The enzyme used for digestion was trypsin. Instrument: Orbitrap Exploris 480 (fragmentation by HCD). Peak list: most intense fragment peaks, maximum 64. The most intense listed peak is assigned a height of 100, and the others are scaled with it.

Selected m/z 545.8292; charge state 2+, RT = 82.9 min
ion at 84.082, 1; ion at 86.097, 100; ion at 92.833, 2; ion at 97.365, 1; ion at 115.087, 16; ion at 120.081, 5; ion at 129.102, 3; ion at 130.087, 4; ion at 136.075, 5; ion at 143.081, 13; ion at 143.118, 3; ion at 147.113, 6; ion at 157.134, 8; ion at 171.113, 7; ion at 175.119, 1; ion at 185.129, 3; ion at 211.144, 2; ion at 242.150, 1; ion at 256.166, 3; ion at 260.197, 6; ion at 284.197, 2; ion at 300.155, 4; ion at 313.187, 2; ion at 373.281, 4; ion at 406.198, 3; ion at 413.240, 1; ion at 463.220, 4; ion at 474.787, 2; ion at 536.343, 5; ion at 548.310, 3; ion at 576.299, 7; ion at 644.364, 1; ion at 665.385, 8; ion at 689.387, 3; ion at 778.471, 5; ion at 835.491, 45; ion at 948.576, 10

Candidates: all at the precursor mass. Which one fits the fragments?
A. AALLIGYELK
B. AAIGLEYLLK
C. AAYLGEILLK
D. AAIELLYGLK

B = AAIGLEYLLK.

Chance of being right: 0.99
What each peak is: 147.11: y1; 260.20: y2; 373.28: y3; 536.34: y4; 665.39: y5; 778.47: y6; 835.49: y7; 948.58: y8; 474.79: y8²⁺; 143.08: b2; 256.17: b3; 313.19: b4; 129.10: y1-H2O; 130.09: y1-NH3; 115.09: a2; 143.12: internal-IG-CO; 157.13: internal-AI-CO; 171.11: internal-IG; 185.13: internal-AI; 242.15: internal-AIG; 284.20: internal-IGL; 300.16: internal-GLE; 406.20: internal-LEY; 413.24: internal-IGLE; 463.22: internal-GLEY; 84.08: imm K-NH3; 86.10: imm L/I; 136.08: imm Y